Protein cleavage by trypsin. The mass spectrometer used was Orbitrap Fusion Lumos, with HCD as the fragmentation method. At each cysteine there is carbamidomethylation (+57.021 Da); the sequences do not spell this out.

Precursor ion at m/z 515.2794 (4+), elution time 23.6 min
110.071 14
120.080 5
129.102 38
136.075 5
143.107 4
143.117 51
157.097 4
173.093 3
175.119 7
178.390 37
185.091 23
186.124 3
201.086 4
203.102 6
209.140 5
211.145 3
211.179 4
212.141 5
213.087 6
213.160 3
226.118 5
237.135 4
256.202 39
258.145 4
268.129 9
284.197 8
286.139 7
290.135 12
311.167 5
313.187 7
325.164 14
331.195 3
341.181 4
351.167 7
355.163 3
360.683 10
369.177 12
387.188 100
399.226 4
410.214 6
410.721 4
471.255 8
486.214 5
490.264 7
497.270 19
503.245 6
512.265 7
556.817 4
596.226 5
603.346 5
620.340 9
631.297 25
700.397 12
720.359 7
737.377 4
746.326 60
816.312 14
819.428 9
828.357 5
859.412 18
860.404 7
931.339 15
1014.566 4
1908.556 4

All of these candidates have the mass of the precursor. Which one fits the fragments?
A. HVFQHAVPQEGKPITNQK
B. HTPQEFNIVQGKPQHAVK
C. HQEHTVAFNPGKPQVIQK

A, i.e. HVFQHAVPQEGKPITNQK.

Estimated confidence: 0.99
Assignments:
mz,ion
110.071,imm(H)
120.080,imm(F)
129.102,y(1)-H2O
209.140,a(2)
237.135,b(2)
258.145,y(2)-NH3
325.164,b(5) 2+
360.683,b(6) 2+
410.214,b(7) 2+
490.264,y(4)
512.265,b(4)
603.346,y(5)
620.340,y(11) 2+
700.397,y(6)
720.359,b(6)
819.428,b(7)
1014.566,y(9)